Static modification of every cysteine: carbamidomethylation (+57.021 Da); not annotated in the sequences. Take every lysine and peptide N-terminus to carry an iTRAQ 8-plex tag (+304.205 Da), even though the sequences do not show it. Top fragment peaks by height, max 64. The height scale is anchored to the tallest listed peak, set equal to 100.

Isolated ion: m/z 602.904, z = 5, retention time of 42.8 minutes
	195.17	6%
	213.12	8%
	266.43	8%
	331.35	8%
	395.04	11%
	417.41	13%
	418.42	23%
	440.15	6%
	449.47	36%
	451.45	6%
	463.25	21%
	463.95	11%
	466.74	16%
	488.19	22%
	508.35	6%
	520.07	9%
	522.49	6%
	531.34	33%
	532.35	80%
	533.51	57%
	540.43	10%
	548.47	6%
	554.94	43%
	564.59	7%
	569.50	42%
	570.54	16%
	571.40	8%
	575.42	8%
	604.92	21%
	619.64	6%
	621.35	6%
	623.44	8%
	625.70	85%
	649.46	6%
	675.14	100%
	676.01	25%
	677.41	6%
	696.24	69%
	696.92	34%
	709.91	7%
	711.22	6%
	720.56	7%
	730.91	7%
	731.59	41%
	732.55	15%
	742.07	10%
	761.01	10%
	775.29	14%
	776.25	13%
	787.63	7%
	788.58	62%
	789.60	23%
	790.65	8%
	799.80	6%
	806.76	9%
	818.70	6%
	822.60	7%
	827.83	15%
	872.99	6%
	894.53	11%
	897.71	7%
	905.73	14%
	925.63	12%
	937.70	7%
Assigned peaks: 331.35 = y2 +RR | 531.34 = y4 +AE | 675.14 = y10++ | 488.19 = y11+++ +L | 554.94 = y13+++ +AE | 937.70 = y15++ +PD | 625.70 = y15+++ | 696.24 = y17+++ +PD | 761.01 = y19+++ +GH | 418.42 = b1 +L | 925.63 = b6 | 569.50 = b8++ +PD | 894.53 = b21+++ | 266.43 = y4++ or b2++ | 395.04 = y6++ or b5++ | 731.59 = b4 or y11++ | 742.07 = y18+++ or b17+++ | 788.58 = b5 or y6 | 827.83 = b19+++ or y21+++
Best candidate: LLAEGHPDPDAELQRM[Oxidation]EQEAERR (confident)
Mods: oxidation on M16 | Monoisotopic mass: 3009.4881 Da | Precursor neutral mass: 3009.484 Da

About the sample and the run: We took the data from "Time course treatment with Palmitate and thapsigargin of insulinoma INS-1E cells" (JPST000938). Derived from Rattus rattus. Recorded for this sample: material: INS-1E insulinoma cells; strain: INS-1E. The proteins underwent trypsin digestion. MS instrument: LTQ Orbitrap Velos | fragmentation: CID. Expect fragment mass errors of up to 0.5 m/z.